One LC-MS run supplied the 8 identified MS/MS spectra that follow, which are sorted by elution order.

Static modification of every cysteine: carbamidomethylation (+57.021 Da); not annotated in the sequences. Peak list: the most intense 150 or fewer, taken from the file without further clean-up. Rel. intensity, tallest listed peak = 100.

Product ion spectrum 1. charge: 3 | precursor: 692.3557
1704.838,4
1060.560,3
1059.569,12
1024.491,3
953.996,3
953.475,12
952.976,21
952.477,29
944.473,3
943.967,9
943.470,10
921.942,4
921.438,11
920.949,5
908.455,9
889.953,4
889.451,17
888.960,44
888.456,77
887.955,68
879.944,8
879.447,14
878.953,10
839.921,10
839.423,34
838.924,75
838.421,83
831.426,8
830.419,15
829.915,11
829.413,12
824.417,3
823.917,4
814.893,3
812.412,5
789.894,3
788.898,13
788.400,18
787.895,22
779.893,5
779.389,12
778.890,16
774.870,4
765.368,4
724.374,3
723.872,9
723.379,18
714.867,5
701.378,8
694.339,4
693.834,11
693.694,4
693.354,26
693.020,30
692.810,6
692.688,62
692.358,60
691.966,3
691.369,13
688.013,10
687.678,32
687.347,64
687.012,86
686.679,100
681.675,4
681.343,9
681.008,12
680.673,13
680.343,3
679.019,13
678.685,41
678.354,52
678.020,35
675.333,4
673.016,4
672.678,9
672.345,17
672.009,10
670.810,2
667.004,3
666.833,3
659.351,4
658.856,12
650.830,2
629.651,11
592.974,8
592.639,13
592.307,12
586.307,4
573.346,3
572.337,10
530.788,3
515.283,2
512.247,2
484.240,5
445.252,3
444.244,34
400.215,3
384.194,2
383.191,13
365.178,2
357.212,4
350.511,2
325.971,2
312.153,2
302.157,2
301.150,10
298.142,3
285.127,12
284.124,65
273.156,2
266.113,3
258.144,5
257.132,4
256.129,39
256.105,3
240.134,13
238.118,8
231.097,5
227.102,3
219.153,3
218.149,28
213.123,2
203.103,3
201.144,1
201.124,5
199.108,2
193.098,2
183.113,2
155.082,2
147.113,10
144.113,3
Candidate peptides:
  (carb)-KEVTEEEKTKEEKPEAK | firm
Assigned peaks: 147.113 = y1, 218.149 = y2, 444.244 = y4, 572.337 = y5, 701.378 = y6, 830.419 = y7, 1059.569 = y9, 658.856 = y11++, 723.379 = y12++, 787.895 = y13++, 838.421 = y14++, 887.955 = y15++, 592.307 = y15+++, 952.477 = y16++, 301.150 = b2, 400.215 = b3, 201.124 = y2-NH3, 812.412 = y7-H2O, 714.867 = y12-NH3++, 778.890 = y13-H2O++, 829.413 = y14-H2O++, 878.953 = y15-H2O++, 879.447 = y15-NH3++, 943.470 = y16-H2O++, 284.124 = b2-NH3, 383.191 = b3-NH3, 484.240 = b4-NH3, 920.949 = b15-NH3++, 144.113 = a1, 273.156 = a2, 686.679 = precursor-NH3+++, 692.358 = precursor+++, 199.108 = int(PE-CO), 203.103 = int(TE-CO), 227.102 = int(PE), 231.097 = int(TE), 240.134 = int(EK-H2O), 258.144 = int(EK), 515.283 = int(KEEK), 219.153 = y2 iso1, 285.127 = b2-NH3 iso1, 302.157 = b2 iso1, 384.194 = b3-NH3 iso1, 573.346 = y5 iso1, 592.639 = y15+++ iso1, 592.974 = y15+++ iso2, 659.351 = y11++ iso1, 687.012 = precursor-NH3+++ iso1, 687.347 = precursor-NH3+++ iso2, 687.678 = precursor-NH3+++ iso3, 692.688 = precursor+++ iso1, 693.020 = precursor+++ iso2, 693.354 = precursor+++ iso3, 779.389 = y13-H2O++ iso1, 779.893 = y13-H2O++ iso2, 788.400 = y13++ iso1, 788.898 = y13++ iso2, 829.915 = y14-H2O++ iso1, 831.426 = y7 iso1, 838.924 = y14++ iso1, 839.423 = y14++ iso2, 839.921 = y14++ iso3, 879.944 = y15-NH3++ iso1, 888.456 = y15++ iso1, 888.960 = y15++ iso2, 943.967 = y16-H2O++ iso1, 944.473 = y16-H2O++ iso2, 952.976 = y16++ iso1, 953.475 = y16++ iso2

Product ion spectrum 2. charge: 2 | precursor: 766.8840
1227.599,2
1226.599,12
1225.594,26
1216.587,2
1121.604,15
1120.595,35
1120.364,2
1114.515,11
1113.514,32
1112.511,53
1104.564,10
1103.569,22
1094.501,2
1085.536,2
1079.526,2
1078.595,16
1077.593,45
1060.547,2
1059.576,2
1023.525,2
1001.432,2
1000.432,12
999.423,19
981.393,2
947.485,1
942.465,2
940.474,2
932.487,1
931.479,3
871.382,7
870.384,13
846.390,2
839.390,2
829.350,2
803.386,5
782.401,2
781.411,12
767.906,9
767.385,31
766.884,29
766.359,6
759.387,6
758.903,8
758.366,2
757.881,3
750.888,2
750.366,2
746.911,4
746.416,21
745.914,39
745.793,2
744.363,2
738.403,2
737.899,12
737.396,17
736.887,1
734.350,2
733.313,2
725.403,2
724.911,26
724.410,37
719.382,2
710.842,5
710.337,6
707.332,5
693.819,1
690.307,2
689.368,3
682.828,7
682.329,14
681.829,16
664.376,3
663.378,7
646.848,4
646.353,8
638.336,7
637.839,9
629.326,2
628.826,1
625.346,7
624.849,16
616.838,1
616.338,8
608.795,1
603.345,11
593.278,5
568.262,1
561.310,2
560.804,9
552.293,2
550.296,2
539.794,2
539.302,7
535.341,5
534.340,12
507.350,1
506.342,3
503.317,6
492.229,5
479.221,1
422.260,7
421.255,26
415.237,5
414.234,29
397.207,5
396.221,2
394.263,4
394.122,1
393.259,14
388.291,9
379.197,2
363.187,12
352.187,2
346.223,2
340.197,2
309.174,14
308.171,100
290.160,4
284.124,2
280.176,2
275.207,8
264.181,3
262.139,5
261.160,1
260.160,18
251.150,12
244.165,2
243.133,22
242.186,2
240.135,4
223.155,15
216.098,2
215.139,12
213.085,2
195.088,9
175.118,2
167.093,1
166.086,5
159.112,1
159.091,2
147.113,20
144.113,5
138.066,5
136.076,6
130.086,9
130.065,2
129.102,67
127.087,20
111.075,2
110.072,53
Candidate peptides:
  LGHILEYNTETDK | firm
Assigned peaks: 147.113 = y1, 262.139 = y2, 363.187 = y3, 492.229 = y4, 593.278 = y5, 870.384 = y7, 999.423 = y8, 1112.511 = y9, 1225.594 = y10, 681.829 = y11++, 710.337 = y12++, 308.171 = b3, 421.255 = b4, 534.340 = b5, 663.378 = b6, 129.102 = y1-H2O, 130.086 = y1-NH3, 1094.501 = y9-H2O, 290.160 = b3-H2O, 1023.525 = b9-H2O, 280.176 = a3, 393.259 = a4, 506.342 = a5, 757.881 = precursor-H2O++, 758.366 = precursor-NH3++, 766.884 = precursor++, 110.072 = H immonium, 136.076 = Y immonium, 111.075 = H immonium iso1, 309.174 = b3 iso1, 394.263 = a4 iso1, 422.260 = b4 iso1, 507.350 = a5 iso1, 535.341 = b5 iso1, 664.376 = b6 iso1, 682.329 = y11++ iso1, 682.828 = y11++ iso2, 710.842 = y12++ iso1, 767.385 = precursor++ iso1, 871.382 = y7 iso1, 1000.432 = y8 iso1, 1001.432 = y8 iso2, 1113.514 = y9 iso1, 1114.515 = y9 iso2, 1226.599 = y10 iso1, 1227.599 = y10 iso2

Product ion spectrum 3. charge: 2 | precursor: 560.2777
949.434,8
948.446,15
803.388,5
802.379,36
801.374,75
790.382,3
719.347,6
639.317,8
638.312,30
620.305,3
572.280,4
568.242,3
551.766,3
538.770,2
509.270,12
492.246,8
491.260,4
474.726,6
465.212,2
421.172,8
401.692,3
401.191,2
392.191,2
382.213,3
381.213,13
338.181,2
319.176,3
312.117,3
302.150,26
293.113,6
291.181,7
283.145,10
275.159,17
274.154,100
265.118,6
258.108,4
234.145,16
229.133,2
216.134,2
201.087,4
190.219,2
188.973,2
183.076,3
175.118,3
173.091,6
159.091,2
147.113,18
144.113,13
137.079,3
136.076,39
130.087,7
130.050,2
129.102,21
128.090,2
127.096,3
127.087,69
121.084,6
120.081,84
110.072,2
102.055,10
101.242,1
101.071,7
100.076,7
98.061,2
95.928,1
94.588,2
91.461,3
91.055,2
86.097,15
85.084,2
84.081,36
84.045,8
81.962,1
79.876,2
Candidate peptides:
  (carb)-KFYEQFSK | firm
Assigned peaks: 147.113 = y1, 234.145 = y2, 381.213 = y3, 509.270 = y4, 638.312 = y5, 801.374 = y6, 401.191 = y6++, 948.446 = y7, 474.726 = y7++, 319.176 = b2, 129.102 = y1-H2O, 130.087 = y1-NH3, 216.134 = y2-H2O, 491.260 = y4-H2O, 492.246 = y4-NH3, 620.305 = y5-H2O, 392.191 = y6-H2O++, 302.150 = b2-NH3, 465.212 = b3-NH3, 144.113 = a1, 291.181 = a2, 551.766 = precursor-NH3++, 258.108 = int(EQ), 265.118 = int(YE-CO), 293.113 = int(YE), 421.172 = int(YEQ), 568.242 = int(FYEQ), 84.045 = E-H2O immonium, 84.081 = K-NH3 immonium, 101.071 = Q immonium, 102.055 = E immonium, 120.081 = F immonium, 136.076 = Y immonium, 85.084 = K-NH3 immonium iso1, 121.084 = F immonium iso1, 137.079 = Y immonium iso1, 382.213 = y3 iso1, 639.317 = y5 iso1, 802.379 = y6 iso1, 803.388 = y6 iso2

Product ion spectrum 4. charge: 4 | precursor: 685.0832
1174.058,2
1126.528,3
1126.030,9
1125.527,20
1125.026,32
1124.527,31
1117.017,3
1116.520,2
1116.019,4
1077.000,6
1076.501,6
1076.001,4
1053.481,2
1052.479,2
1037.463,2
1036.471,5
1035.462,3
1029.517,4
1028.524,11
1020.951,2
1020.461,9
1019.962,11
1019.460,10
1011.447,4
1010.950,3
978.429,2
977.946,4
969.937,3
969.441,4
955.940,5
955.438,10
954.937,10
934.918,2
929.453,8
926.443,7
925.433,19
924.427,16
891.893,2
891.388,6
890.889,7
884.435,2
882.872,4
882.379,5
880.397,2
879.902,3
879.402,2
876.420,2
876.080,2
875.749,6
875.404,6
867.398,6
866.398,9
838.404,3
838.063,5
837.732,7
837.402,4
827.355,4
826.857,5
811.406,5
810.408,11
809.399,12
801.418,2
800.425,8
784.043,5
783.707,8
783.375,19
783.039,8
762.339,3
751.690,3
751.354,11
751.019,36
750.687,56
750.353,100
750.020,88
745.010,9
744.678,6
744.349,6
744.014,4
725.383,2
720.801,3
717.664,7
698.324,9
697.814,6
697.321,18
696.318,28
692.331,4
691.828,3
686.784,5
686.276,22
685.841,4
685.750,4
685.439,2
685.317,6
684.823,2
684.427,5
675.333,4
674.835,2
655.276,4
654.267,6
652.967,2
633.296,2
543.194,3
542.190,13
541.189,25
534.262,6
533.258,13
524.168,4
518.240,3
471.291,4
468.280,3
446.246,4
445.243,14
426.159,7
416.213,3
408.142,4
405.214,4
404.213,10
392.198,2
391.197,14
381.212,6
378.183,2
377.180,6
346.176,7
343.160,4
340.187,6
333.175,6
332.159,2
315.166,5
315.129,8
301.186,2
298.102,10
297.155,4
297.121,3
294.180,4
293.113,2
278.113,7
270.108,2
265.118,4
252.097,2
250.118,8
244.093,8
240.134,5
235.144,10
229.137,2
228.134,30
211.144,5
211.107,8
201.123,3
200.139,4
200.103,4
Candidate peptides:
  LNYVPLEKQEEERQDGGQNESFK | firm
Assigned peaks: 294.180 = y2, 381.212 = y3, 866.398 = y8, 633.296 = y11++, 697.814 = y12++, 762.339 = y13++, 826.857 = y14++, 890.889 = y15++, 954.937 = y16++, 1019.460 = y17++, 1076.001 = y18++, 717.664 = y18+++, 1124.527 = y19++, 750.020 = y19+++, 1174.058 = y20++, 783.039 = y20+++, 837.402 = y21+++, 875.404 = y22+++, 228.134 = b2, 391.197 = b3, 882.379 = y15-NH3++, 1010.950 = y17-NH3++, 1116.019 = y19-NH3++, 211.107 = b2-NH3, 200.139 = a2, 340.187 = int(PLE), 377.180 = int(NYV), 468.280 = int(PLEK), 725.383 = int(PLEKQE), 229.137 = b2 iso1, 378.183 = int(NYV) iso1, 392.198 = b3 iso1, 750.353 = y19+++ iso1, 750.687 = y19+++ iso2, 751.019 = y19+++ iso3, 783.375 = y20+++ iso1, 783.707 = y20+++ iso2, 784.043 = y20+++ iso3, 827.355 = y14++ iso1, 837.732 = y21+++ iso1, 838.063 = y21+++ iso2, 838.404 = y21+++ iso3, 867.398 = y8 iso1, 891.388 = y15++ iso1, 891.893 = y15++ iso2, 955.438 = y16++ iso1, 955.940 = y16++ iso2, 1011.447 = y17-NH3++ iso1, 1019.962 = y17++ iso1, 1020.461 = y17++ iso2, 1076.501 = y18++ iso1, 1077.000 = y18++ iso2, 1116.520 = y19-NH3++ iso1, 1117.017 = y19-NH3++ iso2, 1125.026 = y19++ iso1, 1125.527 = y19++ iso2, 1126.030 = y19++ iso3

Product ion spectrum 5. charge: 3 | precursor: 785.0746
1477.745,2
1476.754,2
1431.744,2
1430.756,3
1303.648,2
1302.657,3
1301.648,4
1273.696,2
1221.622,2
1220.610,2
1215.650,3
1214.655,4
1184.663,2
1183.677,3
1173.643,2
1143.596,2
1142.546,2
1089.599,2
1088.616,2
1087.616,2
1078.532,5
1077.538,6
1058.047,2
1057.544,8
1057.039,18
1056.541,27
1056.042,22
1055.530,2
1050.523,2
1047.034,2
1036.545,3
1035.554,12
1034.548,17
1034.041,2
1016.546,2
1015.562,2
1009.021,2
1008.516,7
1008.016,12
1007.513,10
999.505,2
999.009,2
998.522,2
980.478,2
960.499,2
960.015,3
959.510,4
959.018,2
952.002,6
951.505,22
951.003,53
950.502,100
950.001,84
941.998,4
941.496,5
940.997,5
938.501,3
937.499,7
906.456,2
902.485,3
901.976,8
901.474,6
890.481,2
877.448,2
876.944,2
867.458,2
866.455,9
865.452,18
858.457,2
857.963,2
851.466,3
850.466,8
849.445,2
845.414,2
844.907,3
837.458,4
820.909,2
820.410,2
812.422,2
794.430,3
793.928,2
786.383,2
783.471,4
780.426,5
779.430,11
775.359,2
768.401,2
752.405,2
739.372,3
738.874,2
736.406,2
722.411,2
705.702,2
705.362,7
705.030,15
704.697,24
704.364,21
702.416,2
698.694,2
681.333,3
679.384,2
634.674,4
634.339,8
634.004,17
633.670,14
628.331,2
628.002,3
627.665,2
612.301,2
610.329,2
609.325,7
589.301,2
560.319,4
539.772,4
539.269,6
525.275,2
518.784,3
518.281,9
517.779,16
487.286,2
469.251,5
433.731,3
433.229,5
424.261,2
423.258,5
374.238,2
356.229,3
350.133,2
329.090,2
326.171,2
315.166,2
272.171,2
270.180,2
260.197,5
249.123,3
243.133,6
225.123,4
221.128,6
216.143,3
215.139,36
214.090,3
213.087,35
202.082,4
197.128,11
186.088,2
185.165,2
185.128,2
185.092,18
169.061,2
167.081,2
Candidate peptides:
  ELPDPSQRPLGEPSAGLGEYLK | firm
Assigned peaks: 260.197 = y2, 423.258 = y3, 609.325 = y5, 722.411 = y6, 779.430 = y7, 850.466 = y8, 937.499 = y9, 469.251 = y9++, 1034.548 = y10, 517.779 = y10++, 1220.610 = y12, 1430.756 = y14, 793.928 = y15++, 857.963 = y16++, 950.001 = y18++, 1007.513 = y19++, 1056.042 = y20++, 704.364 = y20+++, 243.133 = b2, 1016.546 = y10-H2O, 849.445 = y16-NH3++, 940.997 = y18-H2O++, 998.522 = y19-H2O++, 999.009 = y19-NH3++, 1047.034 = y20-H2O++, 225.123 = b2-H2O, 1301.648 = b12-H2O, 215.139 = a2, 167.081 = int(PS-H2O), 185.092 = int(PS), 213.087 = int(PD), 326.171 = int(LPD), 350.133 = int(GEY), 679.384 = int(PSQRPL), 681.333 = int(PDPSQR), 214.090 = int(PD) iso1, 216.143 = a2 iso1, 424.261 = y3 iso1, 518.281 = y10++ iso1, 518.784 = y10++ iso2, 610.329 = y5 iso1, 704.697 = y20+++ iso1, 705.030 = y20+++ iso2, 705.362 = y20+++ iso3, 794.430 = y15++ iso1, 851.466 = y8 iso1, 858.457 = y16++ iso1, 938.501 = y9 iso1, 941.496 = y18-H2O++ iso1, 941.998 = y18-H2O++ iso2, 950.502 = y18++ iso1, 951.003 = y18++ iso2, 951.505 = y18++ iso3, 999.505 = y19-NH3++ iso1, 1008.016 = y19++ iso1, 1008.516 = y19++ iso2, 1009.021 = y19++ iso3, 1035.554 = y10 iso1, 1056.541 = y20++ iso1, 1057.039 = y20++ iso2, 1057.544 = y20++ iso3, 1221.622 = y12 iso1, 1302.657 = b12-H2O iso1

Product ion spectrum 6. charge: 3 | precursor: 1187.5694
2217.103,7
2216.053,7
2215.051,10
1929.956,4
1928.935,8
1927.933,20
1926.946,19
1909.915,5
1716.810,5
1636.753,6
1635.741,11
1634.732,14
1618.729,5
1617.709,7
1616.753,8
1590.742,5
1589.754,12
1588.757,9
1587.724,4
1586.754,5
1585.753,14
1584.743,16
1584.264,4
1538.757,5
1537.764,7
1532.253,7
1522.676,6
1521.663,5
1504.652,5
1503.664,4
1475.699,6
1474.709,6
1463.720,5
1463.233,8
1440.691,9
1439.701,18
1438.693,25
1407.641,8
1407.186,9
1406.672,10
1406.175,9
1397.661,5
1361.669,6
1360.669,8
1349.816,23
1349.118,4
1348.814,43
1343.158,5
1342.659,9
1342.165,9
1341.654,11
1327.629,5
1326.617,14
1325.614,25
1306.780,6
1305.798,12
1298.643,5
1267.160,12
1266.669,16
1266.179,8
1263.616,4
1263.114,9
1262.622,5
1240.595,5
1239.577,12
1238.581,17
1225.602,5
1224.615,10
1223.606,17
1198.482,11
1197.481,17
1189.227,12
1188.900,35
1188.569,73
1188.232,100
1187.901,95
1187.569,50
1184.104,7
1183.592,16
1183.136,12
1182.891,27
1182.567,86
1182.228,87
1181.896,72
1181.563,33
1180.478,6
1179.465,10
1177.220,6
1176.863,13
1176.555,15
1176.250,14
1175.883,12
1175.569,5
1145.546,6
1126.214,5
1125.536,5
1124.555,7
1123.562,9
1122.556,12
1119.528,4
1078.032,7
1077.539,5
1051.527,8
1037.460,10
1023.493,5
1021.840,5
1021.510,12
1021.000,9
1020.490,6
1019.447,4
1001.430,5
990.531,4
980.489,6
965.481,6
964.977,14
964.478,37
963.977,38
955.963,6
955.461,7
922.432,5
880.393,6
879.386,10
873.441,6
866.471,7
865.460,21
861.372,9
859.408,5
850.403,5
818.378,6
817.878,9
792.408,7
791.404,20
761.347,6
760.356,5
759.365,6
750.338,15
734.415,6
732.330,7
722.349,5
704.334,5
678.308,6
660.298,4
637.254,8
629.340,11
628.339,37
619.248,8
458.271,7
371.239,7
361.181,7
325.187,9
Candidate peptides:
  EGPTDHLESACPLNLPLQNNHTAADMYLSPVR | firm
Assigned peaks: 371.239 = y3, 458.271 = y4, 734.415 = y6, 865.460 = y7, 980.489 = y8, 1051.527 = y9, 1122.556 = y10, 1223.606 = y11, 1360.669 = y12, 1474.709 = y13, 1588.757 = y14, 1716.810 = y15, 1926.946 = y17, 963.977 = y17++, 1077.539 = y19++, 1262.622 = y22++, 1341.654 = y24++, 1406.175 = y25++, 637.254 = b6, 750.338 = b7, 879.386 = b8, 1037.460 = b10, 1197.481 = b11, 1407.641 = b13, 1521.663 = b14, 761.347 = b14++, 1634.732 = b15, 817.878 = b15++, 850.403 = y15-NH3++, 1909.915 = y17-NH3, 955.461 = y17-NH3++, 1397.661 = y25-NH3++, 619.248 = b6-H2O, 732.330 = b7-H2O, 861.372 = b8-H2O, 1019.447 = b10-H2O, 1179.465 = b11-H2O, 1503.664 = b14-H2O, 1504.652 = b14-NH3, 1616.753 = b15-H2O, 1617.709 = b15-NH3, 722.349 = a7, 1181.563 = precursor-H2O+++, 1187.569 = precursor+++, 325.187 = int(PLN), 818.378 = b15++ iso1, 880.393 = b8 iso1, 955.963 = y17-NH3++ iso1, 964.478 = y17++ iso1, 964.977 = y17++ iso2, 965.481 = y17++ iso3, 1078.032 = y19++ iso1, 1123.562 = y10 iso1, 1180.478 = b11-H2O iso1, 1181.896 = precursor-H2O+++ iso1, 1182.228 = precursor-H2O+++ iso2, 1182.567 = precursor-H2O+++ iso3, 1187.901 = precursor+++ iso1, 1188.232 = precursor+++ iso2, 1188.569 = precursor+++ iso3, 1198.482 = b11 iso1, 1224.615 = y11 iso1, 1263.114 = y22++ iso1, 1263.616 = y22++ iso2, 1342.165 = y24++ iso1, 1342.659 = y24++ iso2, 1343.158 = y24++ iso3, 1361.669 = y12 iso1, 1406.672 = y25++ iso1, 1407.186 = y25++ iso2, 1475.699 = y13 iso1, 1522.676 = b14 iso1, 1589.754 = y14 iso1, 1635.741 = b15 iso1, 1636.753 = b15 iso2, 1927.933 = y17 iso1, 1928.935 = y17 iso2

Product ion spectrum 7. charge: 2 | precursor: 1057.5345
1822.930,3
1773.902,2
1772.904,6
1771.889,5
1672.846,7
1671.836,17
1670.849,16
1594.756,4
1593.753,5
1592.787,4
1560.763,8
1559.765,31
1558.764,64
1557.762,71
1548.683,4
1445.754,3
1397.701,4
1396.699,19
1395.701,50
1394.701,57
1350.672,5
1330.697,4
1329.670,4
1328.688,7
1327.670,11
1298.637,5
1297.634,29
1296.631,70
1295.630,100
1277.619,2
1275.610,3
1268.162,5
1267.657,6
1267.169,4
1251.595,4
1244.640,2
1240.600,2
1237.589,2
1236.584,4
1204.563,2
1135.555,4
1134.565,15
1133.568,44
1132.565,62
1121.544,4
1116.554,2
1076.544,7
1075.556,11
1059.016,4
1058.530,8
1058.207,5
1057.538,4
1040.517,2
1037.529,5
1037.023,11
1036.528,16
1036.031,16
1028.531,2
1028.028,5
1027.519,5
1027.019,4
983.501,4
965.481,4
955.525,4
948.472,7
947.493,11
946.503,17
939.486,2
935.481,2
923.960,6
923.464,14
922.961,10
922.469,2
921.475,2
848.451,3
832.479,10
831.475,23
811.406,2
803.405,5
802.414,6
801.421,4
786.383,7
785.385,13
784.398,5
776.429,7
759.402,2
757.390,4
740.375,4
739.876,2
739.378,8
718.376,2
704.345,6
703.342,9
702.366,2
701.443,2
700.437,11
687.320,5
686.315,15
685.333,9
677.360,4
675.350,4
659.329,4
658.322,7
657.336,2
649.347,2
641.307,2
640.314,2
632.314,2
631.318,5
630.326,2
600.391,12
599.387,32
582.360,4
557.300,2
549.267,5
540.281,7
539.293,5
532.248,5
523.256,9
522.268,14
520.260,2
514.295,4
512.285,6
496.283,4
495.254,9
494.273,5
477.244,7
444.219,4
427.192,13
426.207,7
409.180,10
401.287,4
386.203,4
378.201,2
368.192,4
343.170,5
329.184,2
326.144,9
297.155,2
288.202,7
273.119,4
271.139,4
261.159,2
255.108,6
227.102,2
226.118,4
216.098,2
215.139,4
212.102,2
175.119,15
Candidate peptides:
  (carb)-KGNTLYVYGEDMTPTLLR | firm
Assigned peaks: 175.119 = y1, 288.202 = y2, 401.287 = y3, 599.387 = y5, 700.437 = y6, 831.475 = y7, 946.503 = y8, 1075.556 = y9, 1132.565 = y10, 1295.630 = y11, 1394.701 = y12, 1557.762 = y13, 1670.849 = y14, 1771.889 = y15, 343.170 = b3, 444.219 = b4, 557.300 = b5, 520.260 = b9++, 582.360 = y5-NH3, 1277.619 = y11-H2O, 212.102 = b2-NH3, 326.144 = b3-NH3, 426.207 = b4-H2O, 427.192 = b4-NH3, 539.293 = b5-H2O, 540.281 = b5-NH3, 702.366 = b6-H2O, 703.342 = b6-NH3, 801.421 = b7-H2O, 802.414 = b7-NH3, 965.481 = b8-NH3, 1057.538 = precursor++, 215.139 = int(TL), 216.098 = int(NT), 255.108 = int(GNT-H2O), 273.119 = int(GNT), 329.184 = int(NTL), 378.201 = int(TLY), 386.203 = int(GNTL), 600.391 = y5 iso1, 701.443 = y6 iso1, 704.345 = b6-NH3 iso1, 832.479 = y7 iso1, 1133.568 = y10 iso1, 1134.565 = y10 iso2, 1296.631 = y11 iso1, 1297.634 = y11 iso2, 1298.637 = y11 iso3, 1395.701 = y12 iso1, 1396.699 = y12 iso2, 1397.701 = y12 iso3, 1558.764 = y13 iso1, 1559.765 = y13 iso2, 1560.763 = y13 iso3, 1772.904 = y15 iso1, 1773.902 = y15 iso2

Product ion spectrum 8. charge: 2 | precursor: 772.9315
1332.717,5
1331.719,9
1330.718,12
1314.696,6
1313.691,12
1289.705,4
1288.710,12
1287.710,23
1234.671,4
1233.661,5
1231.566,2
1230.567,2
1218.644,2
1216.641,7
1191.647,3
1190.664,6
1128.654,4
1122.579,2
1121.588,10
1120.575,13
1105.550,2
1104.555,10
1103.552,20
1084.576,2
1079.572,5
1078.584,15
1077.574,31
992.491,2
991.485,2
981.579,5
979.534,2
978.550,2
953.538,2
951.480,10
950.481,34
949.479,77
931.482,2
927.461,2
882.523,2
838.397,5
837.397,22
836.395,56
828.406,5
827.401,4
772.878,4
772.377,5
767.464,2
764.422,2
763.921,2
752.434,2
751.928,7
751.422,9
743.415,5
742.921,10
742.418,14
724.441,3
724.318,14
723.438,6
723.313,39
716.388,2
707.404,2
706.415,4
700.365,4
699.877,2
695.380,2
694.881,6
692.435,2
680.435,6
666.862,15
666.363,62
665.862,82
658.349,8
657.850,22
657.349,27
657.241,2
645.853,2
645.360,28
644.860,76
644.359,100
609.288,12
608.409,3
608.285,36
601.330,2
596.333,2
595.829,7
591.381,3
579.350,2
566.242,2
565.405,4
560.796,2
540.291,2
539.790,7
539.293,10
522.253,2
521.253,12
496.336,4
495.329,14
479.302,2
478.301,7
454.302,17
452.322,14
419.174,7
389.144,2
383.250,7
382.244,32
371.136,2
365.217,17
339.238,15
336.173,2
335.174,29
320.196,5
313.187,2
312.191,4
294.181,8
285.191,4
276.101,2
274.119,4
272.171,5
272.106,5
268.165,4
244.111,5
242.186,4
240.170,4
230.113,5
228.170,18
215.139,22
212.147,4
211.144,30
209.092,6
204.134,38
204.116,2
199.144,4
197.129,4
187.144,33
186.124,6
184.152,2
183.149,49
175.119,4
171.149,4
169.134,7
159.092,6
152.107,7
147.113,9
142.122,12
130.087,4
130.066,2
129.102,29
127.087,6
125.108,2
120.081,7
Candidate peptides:
  LTPLK(carb)LIDSWMGK | firm
Assigned peaks: 147.113 = y1, 204.134 = y2, 335.174 = y3, 521.253 = y4, 608.285 = y5, 723.313 = y6, 836.395 = y7, 949.479 = y8, 1120.575 = y9, 560.796 = y9++, 1233.661 = y10, 1330.718 = y11, 665.862 = y11++, 716.388 = y12++, 215.139 = b2, 312.191 = b3, 699.877 = b12++, 129.102 = y1-H2O, 130.087 = y1-NH3, 186.124 = y2-H2O, 1103.552 = y9-NH3, 1216.641 = y10-NH3, 1313.691 = y11-NH3, 657.349 = y11-NH3++, 197.129 = b2-H2O, 294.181 = b3-H2O, 579.350 = b5-NH3, 692.435 = b6-NH3, 187.144 = a2, 763.921 = precursor-H2O++, 183.149 = int(PL-CO), 211.144 = int(PL), 274.119 = int(SW), 285.191 = int(LK(carb)), 371.136 = int(DSW-H2O), 382.244 = int(PLK(carb)), 389.144 = int(DSW), 495.329 = int(PLK(carb)L), 608.409 = int(PLK(carb)LI), 723.438 = int(PLK(carb)LID), 159.092 = W immonium, 184.152 = int(PL-CO) iso1, 212.147 = int(PL) iso1, 383.250 = int(PLK(carb)) iso1, 496.336 = int(PLK(carb)L) iso1, 522.253 = y4 iso1, 609.288 = y5 iso1, 657.850 = y11-NH3++ iso1, 658.349 = y11-NH3++ iso2, 666.363 = y11++ iso1, 666.862 = y11++ iso2, 724.318 = y6 iso1, 724.441 = int(PLK(carb)LID) iso1, 764.422 = precursor-H2O++ iso1, 837.397 = y7 iso1, 838.397 = y7 iso2, 950.481 = y8 iso1, 951.480 = y8 iso2, 1104.555 = y9-NH3 iso1, 1105.550 = y9-NH3 iso2, 1234.671 = y10 iso1, 1314.696 = y11-NH3 iso1, 1331.719 = y11 iso1, 1332.717 = y11 iso2

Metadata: Sample organism: Homo sapiens. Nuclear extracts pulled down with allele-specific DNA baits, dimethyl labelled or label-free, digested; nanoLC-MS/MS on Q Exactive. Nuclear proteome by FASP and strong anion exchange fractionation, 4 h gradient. Conditions of this sample: strain: LoVo. The protease used was trypsin. Fragmentation technique: HCD.